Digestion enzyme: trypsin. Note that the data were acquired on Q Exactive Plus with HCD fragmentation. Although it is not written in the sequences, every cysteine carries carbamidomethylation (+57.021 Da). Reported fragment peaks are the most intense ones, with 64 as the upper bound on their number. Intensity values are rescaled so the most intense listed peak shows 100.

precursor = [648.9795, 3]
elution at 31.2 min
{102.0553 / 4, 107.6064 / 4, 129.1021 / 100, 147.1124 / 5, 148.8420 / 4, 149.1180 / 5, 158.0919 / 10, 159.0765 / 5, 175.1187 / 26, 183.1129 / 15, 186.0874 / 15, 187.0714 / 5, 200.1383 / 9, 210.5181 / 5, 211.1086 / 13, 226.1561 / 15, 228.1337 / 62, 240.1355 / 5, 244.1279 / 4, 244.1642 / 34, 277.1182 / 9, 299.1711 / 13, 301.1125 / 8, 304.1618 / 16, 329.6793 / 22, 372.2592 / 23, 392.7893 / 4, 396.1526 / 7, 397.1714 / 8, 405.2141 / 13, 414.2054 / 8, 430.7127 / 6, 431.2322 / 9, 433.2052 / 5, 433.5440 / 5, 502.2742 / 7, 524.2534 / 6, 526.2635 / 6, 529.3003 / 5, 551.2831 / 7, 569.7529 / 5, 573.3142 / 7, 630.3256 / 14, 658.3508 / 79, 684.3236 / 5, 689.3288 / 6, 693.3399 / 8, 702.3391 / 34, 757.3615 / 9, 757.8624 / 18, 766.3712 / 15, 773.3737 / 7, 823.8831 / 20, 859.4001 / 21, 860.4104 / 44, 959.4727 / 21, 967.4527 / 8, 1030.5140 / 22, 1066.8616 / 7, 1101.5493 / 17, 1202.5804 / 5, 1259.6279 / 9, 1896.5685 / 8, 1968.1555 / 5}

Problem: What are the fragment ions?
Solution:
175.1187  y1 +R
304.1618  y2 +E
433.2052  y3 +E
658.3508  y5 +PK
329.6793  y5^2
773.3737  y6 +D
860.4104  y7 +S
430.7127  y7^2
959.4727  y8 +V
1030.5140  y9 +A
1101.5493  y10 +A
551.2831  y10^2
1259.6279  y12 +GT
702.3391  y14^2 +GS
766.3712  y15^2 +Q
823.8831  y16^2 +D
859.4001  y17^2 +A
228.1337  b2 +LN
299.1711  b3 +A
158.0919  y1-NH3
693.3399  y14-H2O^2
757.3615  y15-H2O^2
757.8624  y15-NH3^2
211.1086  b2-NH3
397.1714  b4-NH3
524.2534  b5-H2O
200.1383  a2
159.0765  int(GT)
186.0874  int(NA)
187.0714  int(AD)
226.1561  int(PK)
244.1279  int(TAA)
301.1125  int(NAD)
102.0553  immonium E

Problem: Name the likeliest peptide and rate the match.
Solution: LNADQGSGTAAVSDPKEER
Confidence in the match: 0.99

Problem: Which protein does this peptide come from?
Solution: C3H1-type domain-containing protein (AXG93_4448s1370, A0A176VE81), residues 73 to 91.

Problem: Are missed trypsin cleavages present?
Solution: The number of missed sites is 1: after K16.